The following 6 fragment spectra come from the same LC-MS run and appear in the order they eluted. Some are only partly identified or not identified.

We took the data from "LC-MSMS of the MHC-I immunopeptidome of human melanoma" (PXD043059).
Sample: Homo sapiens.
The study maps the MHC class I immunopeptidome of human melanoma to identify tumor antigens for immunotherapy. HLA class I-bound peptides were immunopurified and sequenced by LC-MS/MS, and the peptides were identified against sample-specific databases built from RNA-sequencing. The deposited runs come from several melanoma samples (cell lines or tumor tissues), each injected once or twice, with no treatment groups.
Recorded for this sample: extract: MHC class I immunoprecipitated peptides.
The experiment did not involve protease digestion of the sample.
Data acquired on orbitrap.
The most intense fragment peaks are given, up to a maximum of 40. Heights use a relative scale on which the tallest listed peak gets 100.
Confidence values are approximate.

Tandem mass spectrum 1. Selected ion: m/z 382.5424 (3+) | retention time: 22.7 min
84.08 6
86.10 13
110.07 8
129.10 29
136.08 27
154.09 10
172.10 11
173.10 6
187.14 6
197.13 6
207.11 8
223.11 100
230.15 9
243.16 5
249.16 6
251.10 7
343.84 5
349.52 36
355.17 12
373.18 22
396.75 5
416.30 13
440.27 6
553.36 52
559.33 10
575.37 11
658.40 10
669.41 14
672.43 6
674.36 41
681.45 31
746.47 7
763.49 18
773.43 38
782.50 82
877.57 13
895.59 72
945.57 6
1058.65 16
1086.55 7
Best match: no confident match
Measured neutral mass: 1144.605 Da

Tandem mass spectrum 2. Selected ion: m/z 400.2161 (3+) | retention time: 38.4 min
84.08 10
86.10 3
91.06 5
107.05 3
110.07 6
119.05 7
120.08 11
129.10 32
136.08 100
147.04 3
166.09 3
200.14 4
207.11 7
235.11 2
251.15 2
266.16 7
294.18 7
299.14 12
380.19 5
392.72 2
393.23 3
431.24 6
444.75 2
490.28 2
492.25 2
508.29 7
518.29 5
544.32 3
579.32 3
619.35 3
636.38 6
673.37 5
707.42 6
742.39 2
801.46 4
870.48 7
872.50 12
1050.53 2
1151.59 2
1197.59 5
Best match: YYAKEIHKF, secure, 99%
Mass error: +6.9 ppm; From protein: Transforming growth factor beta-3 proprotein (TGFB3, P10600); Measured neutral mass: 1197.626 Da
Annotated peaks:
imm(Y)	136.08
y7	872.50
a2	299.14
imm(F)	120.08
imm(K-NH3)	84.08
internal-YA-CO	207.11
y2	294.18
internal-HK	266.16
internal-KEIH	508.29
y3	431.24
imm(H)	110.07
y5	673.37
y8++	518.29
internal-EIH	380.19
internal-AK	200.14
y6	801.46
y4	544.32
y1	166.09
imm(L/I)	86.10
internal-IH	251.15
internal-YA	235.11
y6-NH3++	392.72
internal-YAKE	492.25

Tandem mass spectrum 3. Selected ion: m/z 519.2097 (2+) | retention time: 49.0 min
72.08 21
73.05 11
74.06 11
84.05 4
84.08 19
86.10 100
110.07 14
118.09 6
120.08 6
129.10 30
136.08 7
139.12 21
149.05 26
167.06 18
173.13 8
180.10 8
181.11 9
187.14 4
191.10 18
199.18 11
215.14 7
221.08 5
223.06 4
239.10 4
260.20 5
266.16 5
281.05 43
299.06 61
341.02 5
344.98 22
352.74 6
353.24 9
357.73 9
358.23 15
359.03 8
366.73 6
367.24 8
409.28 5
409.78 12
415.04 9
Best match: not identified
Measured neutral mass: 1036.405 Da

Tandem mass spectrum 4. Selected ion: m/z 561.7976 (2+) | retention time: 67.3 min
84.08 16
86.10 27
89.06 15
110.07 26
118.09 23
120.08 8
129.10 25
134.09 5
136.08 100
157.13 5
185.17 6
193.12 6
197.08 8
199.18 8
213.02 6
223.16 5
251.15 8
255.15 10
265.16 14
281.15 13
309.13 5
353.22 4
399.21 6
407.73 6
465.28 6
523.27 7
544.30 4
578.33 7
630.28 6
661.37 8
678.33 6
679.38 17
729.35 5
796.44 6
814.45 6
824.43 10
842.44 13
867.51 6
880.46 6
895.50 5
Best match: IVLHDTYYV, probable, 90%
Mass error: +4.4 ppm; From protein: Cytochrome c oxidase subunit 1 (MT-CO1, P00395); Measured neutral mass: 1121.581 Da
Annotated peaks:
imm(Y)	136.08
imm(L/I)	86.10
imm(H)	110.07
y1	118.09
b6	679.38
b7	842.44
y2	281.15
b7-H2O	824.43
b6-H2O	661.37
internal-LH	251.15
b5	578.33
a7	814.45
a2	185.17
internal-LH-CO	223.16

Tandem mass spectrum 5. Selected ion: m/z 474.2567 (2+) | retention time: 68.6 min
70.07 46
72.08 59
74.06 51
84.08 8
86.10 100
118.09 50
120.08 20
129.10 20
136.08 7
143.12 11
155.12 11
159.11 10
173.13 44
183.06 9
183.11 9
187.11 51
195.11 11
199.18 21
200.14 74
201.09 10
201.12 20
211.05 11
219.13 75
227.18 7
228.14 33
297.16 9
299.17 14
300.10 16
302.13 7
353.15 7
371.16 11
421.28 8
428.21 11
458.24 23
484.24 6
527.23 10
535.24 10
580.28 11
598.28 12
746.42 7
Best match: NIAETSITV, uncertain, 45%; else NIAETSLTV, uncertain, 45%
Measured neutral mass: 946.499 Da
Annotated peaks for the first candidate:
imm(L/I)	86.10
y2	219.13
a2	200.14
imm(V)	72.08
imm(T)	74.06
y1	118.09
b2	228.14
y2-H2O	201.12
b3	299.17
b6-H2O	598.28
b4	428.21
internal-AE	201.09
internal-AET	302.13

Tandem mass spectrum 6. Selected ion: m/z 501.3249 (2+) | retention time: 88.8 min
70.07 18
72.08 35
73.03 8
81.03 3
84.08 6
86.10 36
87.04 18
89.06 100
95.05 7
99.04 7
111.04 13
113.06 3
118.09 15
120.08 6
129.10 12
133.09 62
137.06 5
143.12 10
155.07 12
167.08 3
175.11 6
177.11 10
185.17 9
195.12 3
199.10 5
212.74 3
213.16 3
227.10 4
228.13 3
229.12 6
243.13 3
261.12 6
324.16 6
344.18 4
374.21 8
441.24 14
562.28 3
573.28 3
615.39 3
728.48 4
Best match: KLLPYIVGV, uncertain, 50%
Measured neutral mass: 1000.635 Da
Annotated peaks:
imm(L/I)	86.10
imm(V)	72.08
imm(P)	70.07
y1	118.09
internal-LPY	374.21
imm(K-NH3)	84.08
y2	175.11
b6	728.48
b5	615.39